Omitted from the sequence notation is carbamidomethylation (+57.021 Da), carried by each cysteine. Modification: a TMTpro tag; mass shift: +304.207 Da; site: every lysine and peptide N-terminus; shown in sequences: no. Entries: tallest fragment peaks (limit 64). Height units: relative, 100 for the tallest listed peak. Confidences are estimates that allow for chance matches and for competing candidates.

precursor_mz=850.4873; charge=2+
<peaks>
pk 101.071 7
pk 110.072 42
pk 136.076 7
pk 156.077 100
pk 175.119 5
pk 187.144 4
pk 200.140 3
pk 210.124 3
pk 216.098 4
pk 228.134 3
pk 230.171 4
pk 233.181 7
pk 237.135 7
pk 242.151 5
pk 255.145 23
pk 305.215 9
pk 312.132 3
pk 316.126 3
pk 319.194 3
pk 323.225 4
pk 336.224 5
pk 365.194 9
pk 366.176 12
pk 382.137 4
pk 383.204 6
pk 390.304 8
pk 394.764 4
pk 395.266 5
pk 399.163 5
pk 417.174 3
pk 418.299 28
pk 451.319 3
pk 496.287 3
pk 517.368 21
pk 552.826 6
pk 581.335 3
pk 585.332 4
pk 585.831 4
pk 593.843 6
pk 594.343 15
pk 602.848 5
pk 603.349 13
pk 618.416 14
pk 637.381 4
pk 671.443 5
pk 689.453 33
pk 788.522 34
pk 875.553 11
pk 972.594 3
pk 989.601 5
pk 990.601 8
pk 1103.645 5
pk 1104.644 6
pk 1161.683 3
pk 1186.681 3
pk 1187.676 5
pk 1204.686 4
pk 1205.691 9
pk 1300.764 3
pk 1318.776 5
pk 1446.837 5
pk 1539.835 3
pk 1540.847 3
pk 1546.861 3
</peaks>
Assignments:
156.08  y1
255.15  y2
383.20  y3
496.29  y4
418.30  b1
517.37  b2
618.42  b3
689.45  b4
788.52  b5
875.55  b6
989.60  b7
1103.65  b8
1204.69  b9
237.14  y2-H2O
365.19  y3-H2O
366.18  y3-NH3
671.44  b4-H2O
1186.68  b9-H2O
390.30  a1
200.14  QV-CO internal
216.10  NT internal
228.13  QV internal
242.15  IQ internal
316.13  SNN internal
417.17  SNNT internal
101.07  Q immonium
110.07  H immonium
305.22  whole tag
1104.64  b8 M+1
Putative IDs:
1. LVTAVSNNTIQVH (99%)
Chemical formula: C68[13C]7H127N19[15N]2O23 | Theoretical neutral mass: 1698.9589 Da | Share of listed intensity explained: 70% | Bond coverage: 12 of 12 | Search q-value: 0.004 | Protein match: WD repeat and HMG-box DNA-binding protein 1 (WDHD1, O75717) | Residues: 67-79 | Taxon: Homo sapiens | Neutral mass: 1698.960 Da | Specificity: one end was not made by the enzyme | Stretches of unproven order: none

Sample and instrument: Source species: Homo sapiens. Cells heated 3 min at 8 temperatures (41–63 °C), freeze-thaw lysis, soluble fraction digested with Lys-C/trypsin, TMTpro 16-plex labeled (two cell lines per set), HiRIEF fractionation (pI 3-10), nanoLC C18 on Q Exactive HF, DDA top5 HCD. Sample conditions: material: cells; health: childhood B cell precursor acute lymphoblastic leukemia; extract: soluble protein after heat treatment; fraction: 55. Protein cleavage by trypsin. Recorded with HCD fragmentation (instrument: Q Exactive HF).